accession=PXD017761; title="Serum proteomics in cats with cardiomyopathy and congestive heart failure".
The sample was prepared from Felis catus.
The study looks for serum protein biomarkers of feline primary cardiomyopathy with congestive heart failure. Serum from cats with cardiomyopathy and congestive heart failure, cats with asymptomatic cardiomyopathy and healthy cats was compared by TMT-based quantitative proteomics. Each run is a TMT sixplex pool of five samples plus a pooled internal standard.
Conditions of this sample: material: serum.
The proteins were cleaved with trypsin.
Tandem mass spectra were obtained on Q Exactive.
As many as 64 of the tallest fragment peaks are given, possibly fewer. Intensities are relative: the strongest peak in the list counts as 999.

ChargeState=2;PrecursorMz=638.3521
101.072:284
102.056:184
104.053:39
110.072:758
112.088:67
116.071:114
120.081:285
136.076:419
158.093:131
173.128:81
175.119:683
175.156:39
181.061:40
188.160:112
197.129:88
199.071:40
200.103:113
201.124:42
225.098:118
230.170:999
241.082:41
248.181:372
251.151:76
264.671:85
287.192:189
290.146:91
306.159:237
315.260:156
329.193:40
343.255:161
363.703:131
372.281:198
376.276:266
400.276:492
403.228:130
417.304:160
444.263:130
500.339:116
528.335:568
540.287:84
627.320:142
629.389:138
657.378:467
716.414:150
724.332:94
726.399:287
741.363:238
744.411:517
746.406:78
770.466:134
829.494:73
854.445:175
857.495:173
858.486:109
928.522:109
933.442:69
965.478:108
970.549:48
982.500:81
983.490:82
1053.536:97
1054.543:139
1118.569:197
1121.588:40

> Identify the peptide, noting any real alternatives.
[TMT6plex]-LANLEAEMR - 90%; alternatively [TMT6plex]-LANELAEMR - 5%
Two adjacent residues could be the other way round.

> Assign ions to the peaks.
102.056 [imm. E], 104.053 [imm. M], 112.088 [imm. R-17], 158.093 [y1-17], 175.119 [y1], 230.170 [whole tag], 306.159 [y2], 315.260 [a1], 343.255 [b1], 500.339 [a3], 528.335 [b3], 770.466 [b5], 933.442 [y8], 970.549 [b7]
Likely co-fragmented peptide: [TMT6plex]-GLQESLAQLNSHLDR, 3+, precursor 637.35. Ions: 290.146 [y2], 400.276 [b2], 403.228 [y3], 540.287 [y4], 627.320 [y5], 657.378 [b4], 741.363 [y6], 744.411 [b5], 854.445 [y7], 857.495 [b6]